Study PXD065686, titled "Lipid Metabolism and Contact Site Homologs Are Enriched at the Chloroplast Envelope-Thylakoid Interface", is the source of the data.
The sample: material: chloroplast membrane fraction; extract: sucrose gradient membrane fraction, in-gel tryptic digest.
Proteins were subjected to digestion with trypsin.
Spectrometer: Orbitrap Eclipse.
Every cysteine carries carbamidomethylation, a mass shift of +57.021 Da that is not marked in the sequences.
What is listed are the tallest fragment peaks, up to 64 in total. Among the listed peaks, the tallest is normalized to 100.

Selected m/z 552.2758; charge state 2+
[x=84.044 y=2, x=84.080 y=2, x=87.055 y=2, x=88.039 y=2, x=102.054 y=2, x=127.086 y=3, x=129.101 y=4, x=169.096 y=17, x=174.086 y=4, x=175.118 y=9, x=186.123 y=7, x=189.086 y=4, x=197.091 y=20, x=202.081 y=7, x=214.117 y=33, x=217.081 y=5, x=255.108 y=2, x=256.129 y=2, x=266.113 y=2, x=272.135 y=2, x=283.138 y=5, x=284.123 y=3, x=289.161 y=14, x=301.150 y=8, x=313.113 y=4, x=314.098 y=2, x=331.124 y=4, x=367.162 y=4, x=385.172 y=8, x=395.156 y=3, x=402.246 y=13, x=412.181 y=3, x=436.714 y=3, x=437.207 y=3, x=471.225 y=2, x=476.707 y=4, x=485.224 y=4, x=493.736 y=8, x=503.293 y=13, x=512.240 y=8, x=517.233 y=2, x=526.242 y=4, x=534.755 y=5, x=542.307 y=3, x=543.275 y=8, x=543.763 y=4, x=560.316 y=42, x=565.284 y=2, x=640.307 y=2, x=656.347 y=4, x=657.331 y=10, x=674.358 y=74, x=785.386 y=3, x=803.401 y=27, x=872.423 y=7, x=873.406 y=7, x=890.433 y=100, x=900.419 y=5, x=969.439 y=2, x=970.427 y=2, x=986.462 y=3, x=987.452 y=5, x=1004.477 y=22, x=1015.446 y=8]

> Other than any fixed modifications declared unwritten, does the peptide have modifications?
No, none to report.

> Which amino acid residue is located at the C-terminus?
Arginine (R).

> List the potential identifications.
VNSENGTINR - 0.99

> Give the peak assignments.
  84.044 imm E-18
  87.055 imm N
  102.054 imm E
  174.086 internal NS-28
  175.118 y1
  186.123 a2
  189.086 internal SE-28
  197.091 b2-17
  202.081 internal NS
  214.117 b2
  217.081 internal SE
  272.135 y2-17
  283.138 b3-18
  284.123 b3-17
  289.161 y2
  301.150 b3
  313.113 internal NSE-18
  331.124 internal NSE
  402.246 y3
  412.181 b4-18
  436.714 y8-18^2+
  437.207 y8-17^2+
  493.736 y9-18^2+
  503.293 y4
  542.307 y5-18
  543.275 prec-18^2+
  543.763 prec-17^2+
  560.316 y5
  656.347 y6-18
  657.331 y6-17
  674.358 y6
  785.386 y7-18
  803.401 y7
  872.423 y8-18
  873.406 y8-17
  890.433 y8
  986.462 y9-18
  987.452 y9-17
  1004.477 y9

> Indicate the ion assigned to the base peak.
m/z 890.433 is y8: the last 8 residues (SENGTINR), charge 1+.

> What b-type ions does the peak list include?
b2 and b3.

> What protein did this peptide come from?
Glutamine synthetase leaf isozyme, chloroplastic (GS2, P08281, Pisum sativum), residues 52 to 61; number of other genes with the same peptide: 1.

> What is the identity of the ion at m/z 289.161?
The signal at m/z 289.161 is annotated y2: the last 2 residues (NR), charge 1+.